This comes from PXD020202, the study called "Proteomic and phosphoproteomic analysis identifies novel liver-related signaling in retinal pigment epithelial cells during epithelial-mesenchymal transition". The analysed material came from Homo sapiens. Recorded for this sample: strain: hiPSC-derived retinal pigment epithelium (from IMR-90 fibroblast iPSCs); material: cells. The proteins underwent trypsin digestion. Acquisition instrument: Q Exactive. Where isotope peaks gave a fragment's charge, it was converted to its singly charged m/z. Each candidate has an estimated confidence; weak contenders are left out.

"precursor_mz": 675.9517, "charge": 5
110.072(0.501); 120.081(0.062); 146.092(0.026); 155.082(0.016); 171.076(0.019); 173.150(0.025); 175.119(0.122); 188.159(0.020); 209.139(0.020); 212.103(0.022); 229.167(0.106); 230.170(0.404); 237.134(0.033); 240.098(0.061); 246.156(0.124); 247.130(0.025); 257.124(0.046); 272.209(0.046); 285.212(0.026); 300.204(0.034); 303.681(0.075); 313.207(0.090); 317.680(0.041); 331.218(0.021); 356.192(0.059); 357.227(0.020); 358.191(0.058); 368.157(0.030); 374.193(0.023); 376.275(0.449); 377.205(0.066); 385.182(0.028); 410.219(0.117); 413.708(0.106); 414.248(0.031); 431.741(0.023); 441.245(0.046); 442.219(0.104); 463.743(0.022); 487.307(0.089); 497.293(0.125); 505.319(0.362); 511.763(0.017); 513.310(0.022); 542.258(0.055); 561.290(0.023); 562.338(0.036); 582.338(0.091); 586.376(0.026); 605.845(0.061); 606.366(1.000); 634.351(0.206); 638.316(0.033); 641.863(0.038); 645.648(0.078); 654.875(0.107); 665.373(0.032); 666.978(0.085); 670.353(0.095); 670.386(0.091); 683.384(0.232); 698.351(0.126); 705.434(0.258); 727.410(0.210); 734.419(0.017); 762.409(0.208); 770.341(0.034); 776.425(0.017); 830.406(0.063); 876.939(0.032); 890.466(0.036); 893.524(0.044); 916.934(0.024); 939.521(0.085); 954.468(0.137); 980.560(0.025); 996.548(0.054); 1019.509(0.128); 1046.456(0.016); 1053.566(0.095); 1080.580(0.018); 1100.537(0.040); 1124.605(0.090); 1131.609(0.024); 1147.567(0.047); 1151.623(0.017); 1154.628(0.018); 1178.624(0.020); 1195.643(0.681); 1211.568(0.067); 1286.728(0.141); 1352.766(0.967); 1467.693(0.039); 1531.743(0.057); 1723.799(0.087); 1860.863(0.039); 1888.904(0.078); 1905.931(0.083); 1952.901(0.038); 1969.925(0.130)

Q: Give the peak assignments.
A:
606.366  y3
110.072  H immonium
376.275  y1
230.170  tag ion
505.319  y2
705.434  y4
762.409  b5-64
634.351  b4-64
954.468  b7
1019.509  b8-64
698.351  b4
497.293  b3-64
413.708  b5^2
442.219  b6^2
670.353  a4
487.307  y2-18
1723.799  b13
1211.568  b9
377.205  b1
120.081  F immonium
1531.743  b12-64
542.258  b8^2
1147.567  b9-64
257.124  int(QGA)
1860.863  b14
1467.693  b11
890.466  b7-64
385.182  int(QQQ)
561.290  b3
374.193  int(HHV)

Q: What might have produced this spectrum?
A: (tmt)-M(ox)PSHQGAEQQQQQHHVFISQVVTEK(tmt)
Conf.: almost certain, 99%

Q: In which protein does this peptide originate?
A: Protein transport protein Sec31A (SEC31A, O94979), residues 412 to 436.

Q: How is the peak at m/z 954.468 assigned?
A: For m/z 954.468, the assignment is b7: the first 7 residues (MPSHQGA), charge 1+.

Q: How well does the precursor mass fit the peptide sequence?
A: Theoretical m/z = 675.9512, thus error = +0.8 ppm.